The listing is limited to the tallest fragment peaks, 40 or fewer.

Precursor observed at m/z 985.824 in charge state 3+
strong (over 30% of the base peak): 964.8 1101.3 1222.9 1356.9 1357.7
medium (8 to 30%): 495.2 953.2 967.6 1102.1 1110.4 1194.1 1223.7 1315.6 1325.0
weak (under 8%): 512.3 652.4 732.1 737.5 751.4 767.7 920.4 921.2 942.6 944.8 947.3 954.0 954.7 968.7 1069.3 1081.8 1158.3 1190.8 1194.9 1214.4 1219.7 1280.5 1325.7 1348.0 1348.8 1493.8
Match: PTQANPQGGISNQEAPIHVSNVM(ox)PLDPK
Confidence: very likely, 90%
Alternatives: -
Formula: C126H203N37O43S
Monoisotopic mass: 2954.4556 Da
Matched intensity: 55%
Bond coverage: 10 of 27
Stretches of unproven order: P1-Q3, A4-N5, P6-Q7, G9-S11, N12-E14, P16-H18, V19-M23, P24-D26, P27-K28
Identified fragments: 732.1 is y13²⁺ | 767.7 is y14²⁺ | 953.2 is y17²⁺ | 1081.8 is y20²⁺ | 1110.4 is y21²⁺ | 1222.9 is y23²⁺ | 1315.6 is y25²⁺ | 512.3 is b5 | 737.5 is b7 | 1493.8 is b15 | 921.2 is b18²⁺ | 1194.1 is b23²⁺ | 1356.9 is b26²⁺ | 1101.3 is y21-H2O²⁺ | 495.2 is b5-NH3

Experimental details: Source species: Bacillus subtilis subsp. subtilis str. 168. The sample: strain: 168 trp+; material: cells (intracellular proteins); extract: Lys-C digest; method: LTQ Orbitrap Elite, CID. Acquired with CID fragmentation. Fragment masses are of low resolution, good to about 0.5 m/z.